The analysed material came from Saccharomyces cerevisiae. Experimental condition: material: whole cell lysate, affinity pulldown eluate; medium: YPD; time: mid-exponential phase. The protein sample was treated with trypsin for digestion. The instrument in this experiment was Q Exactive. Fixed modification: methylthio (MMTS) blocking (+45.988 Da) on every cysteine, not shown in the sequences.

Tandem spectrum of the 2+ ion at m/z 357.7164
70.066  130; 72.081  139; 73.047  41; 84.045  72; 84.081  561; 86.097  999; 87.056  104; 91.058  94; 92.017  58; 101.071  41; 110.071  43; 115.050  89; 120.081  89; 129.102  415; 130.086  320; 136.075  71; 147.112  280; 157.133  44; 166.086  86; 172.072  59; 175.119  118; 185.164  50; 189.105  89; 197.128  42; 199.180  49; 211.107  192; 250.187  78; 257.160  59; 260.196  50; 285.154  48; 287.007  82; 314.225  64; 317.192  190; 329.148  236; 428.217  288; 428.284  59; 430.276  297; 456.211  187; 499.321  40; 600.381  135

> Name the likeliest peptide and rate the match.
* NAVIAAR, highly likely, 95%

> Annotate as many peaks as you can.
175.119 -> y1+ | 317.192 -> y3+ | 430.276 -> y4+ | 600.381 -> y6+ | 285.154 -> b3+ | 87.056 -> a1+ | 257.160 -> a3+ | 72.081 -> imm. V | 86.097 -> imm. L/I

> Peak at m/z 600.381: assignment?
For m/z 600.381, the assignment is y6+: the last 6 residues (AVIAAR), charge 1+.

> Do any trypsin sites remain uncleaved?
Missed cleavages: none.